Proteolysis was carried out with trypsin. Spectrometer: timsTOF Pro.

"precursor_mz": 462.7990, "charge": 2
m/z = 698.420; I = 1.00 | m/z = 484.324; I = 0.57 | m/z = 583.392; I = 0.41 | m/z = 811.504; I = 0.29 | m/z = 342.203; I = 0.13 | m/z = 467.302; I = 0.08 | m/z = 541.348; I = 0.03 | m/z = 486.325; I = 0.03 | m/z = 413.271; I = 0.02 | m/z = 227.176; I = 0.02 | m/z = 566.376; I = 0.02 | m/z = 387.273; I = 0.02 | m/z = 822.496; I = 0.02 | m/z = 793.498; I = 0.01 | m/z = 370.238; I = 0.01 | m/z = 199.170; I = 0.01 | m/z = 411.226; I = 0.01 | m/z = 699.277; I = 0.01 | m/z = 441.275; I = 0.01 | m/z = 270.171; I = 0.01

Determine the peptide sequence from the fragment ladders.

The 2+ precursor at m/z 462.7990 corresponds to a neutral mass of 923.583 Da.

y-ion ladder, read starting at the C-terminus, from H2O plus a proton (19.018):
y(n) 387.273: +368.255 = a gap of unknown composition
y(n) 484.324: +97.051 = P
y(n) 583.392: +99.068 = V
y(n) 698.420: +115.028 = D
y(n) 811.504: +113.084 = L/I
Delta (MH+ - last y): 113.09 = L/I

b ladder, starting at 1.007 for a proton, read from the N-terminus:
b2 227.176: +226.169 = maybe L/I + L/I
b3 342.203: +115.027 = D
b4 441.275: +99.072 = V

What the steps support is LLDVP(368.255 Da); they leave the rest open. Each L may be isoleucine.

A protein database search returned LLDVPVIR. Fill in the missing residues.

The gap of 368.255 is VIR, calculated 368.254.
The peptide's calculated mass is 923.580 Da.

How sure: 99%
Peaks accounted for: 227.176 b2, 342.203 b3, 387.273 y3, 411.226 DVPV internal, 441.275 b4, 467.302 y4-NH3, 484.324 y4, 583.392 y5, 698.420 y6, 793.498 y7-H2O, 811.504 y7